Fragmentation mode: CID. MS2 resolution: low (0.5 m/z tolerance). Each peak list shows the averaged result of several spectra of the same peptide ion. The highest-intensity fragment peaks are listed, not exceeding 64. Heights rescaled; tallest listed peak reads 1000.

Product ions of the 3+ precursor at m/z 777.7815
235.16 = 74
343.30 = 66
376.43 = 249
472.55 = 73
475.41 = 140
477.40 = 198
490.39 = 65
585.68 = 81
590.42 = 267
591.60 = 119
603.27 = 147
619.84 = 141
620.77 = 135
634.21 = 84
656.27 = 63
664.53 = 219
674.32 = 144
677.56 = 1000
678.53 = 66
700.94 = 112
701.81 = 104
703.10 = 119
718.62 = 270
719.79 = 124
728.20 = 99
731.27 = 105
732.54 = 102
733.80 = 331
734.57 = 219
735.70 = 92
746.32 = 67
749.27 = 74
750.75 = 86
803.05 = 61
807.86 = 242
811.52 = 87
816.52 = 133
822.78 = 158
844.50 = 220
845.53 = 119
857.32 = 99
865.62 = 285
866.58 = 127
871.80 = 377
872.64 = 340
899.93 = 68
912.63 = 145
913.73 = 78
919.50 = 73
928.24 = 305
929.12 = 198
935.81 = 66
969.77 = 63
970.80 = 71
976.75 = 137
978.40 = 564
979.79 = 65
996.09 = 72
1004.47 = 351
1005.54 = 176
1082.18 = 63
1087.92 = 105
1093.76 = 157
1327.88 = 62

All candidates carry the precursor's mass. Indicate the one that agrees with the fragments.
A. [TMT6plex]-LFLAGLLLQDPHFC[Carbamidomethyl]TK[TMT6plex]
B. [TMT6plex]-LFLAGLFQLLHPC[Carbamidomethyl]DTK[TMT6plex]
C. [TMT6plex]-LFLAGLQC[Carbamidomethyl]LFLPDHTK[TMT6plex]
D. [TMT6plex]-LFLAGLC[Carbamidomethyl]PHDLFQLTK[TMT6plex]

The answer is D. Looking at matched b and y ions, we get 10 for A, 10 for B, 10 for C and 22 for D.

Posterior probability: 0.99
Ion assignments: {"b1": 343.30, "y1": 376.43, "y2": 477.40, "b2": 490.39, "y3": 590.42, "y3 iso1": 591.60, "b3": 603.27, "b9(2+)": 619.84, "y9(2+)": 664.53, "b4": 674.32, "b10(2+)": 677.56, "y4": 718.62, "y4 iso1": 719.79, "b11(2+)": 733.80, "b12(2+)": 807.86, "a6": 816.52, "b6": 844.50, "b6 iso1": 845.53, "y5": 865.62, "y5 iso1": 866.58, "b13(2+)": 871.80, "y14-18(2+)": 912.63, "b14(2+)": 928.24, "b15-18(2+)": 969.77, "b15(2+) or y6": 978.40, "b7": 1004.47, "b7 iso1": 1005.54, "y7": 1093.76, "y9": 1327.88}